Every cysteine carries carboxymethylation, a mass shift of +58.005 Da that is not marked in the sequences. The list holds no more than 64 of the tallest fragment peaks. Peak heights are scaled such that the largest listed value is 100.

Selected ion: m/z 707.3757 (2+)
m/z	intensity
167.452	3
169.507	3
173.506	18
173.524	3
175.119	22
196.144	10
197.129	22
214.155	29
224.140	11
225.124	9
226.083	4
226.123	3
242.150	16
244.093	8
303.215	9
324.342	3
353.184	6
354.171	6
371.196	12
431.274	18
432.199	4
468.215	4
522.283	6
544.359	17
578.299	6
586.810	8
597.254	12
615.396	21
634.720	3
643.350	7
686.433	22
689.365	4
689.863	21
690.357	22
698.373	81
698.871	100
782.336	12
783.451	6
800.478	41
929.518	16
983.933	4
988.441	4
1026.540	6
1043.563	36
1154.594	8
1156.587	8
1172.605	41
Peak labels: 175.119 = y1, 303.215 = y2, 431.274 = y3, 544.359 = y4, 615.396 = y5, 686.433 = y6, 800.478 = y7, 929.518 = y8, 1043.563 = y9, 522.283 = y9²⁺, 1172.605 = y10, 586.810 = y10²⁺, 643.350 = y11²⁺, 242.150 = b2, 371.196 = b3, 783.451 = y7-NH3, 1026.540 = y9-NH3, 1154.594 = y10-H2O, 578.299 = y10-NH3²⁺, 224.140 = b2-H2O, 225.124 = b2-NH3, 353.184 = b3-H2O, 354.171 = b3-NH3, 468.215 = b4-NH3, 597.254 = b5-NH3, 782.336 = b7-NH3, 214.155 = a2, 698.373 = precursor-H2O²⁺, 698.871 = precursor-NH3²⁺, 226.083 = internal EN-H2O, 244.093 = internal EN
Top candidate: QLENENAALQKR
Probability correct: 0.99
Elemental formula: C58H100N20O21
Calculated monoisotopic mass: 1412.7372 Da
Share of listed intensity explained: 81%
Bond coverage: 11 of 11
Organism: Mytilus edulis
Observed mass: 1412.737 Da
Order not fixed by the main ion series: none

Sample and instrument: The biological material was derived from Mytilus edulis. Digested with trypsin. Data were collected on Orbitrap Fusion.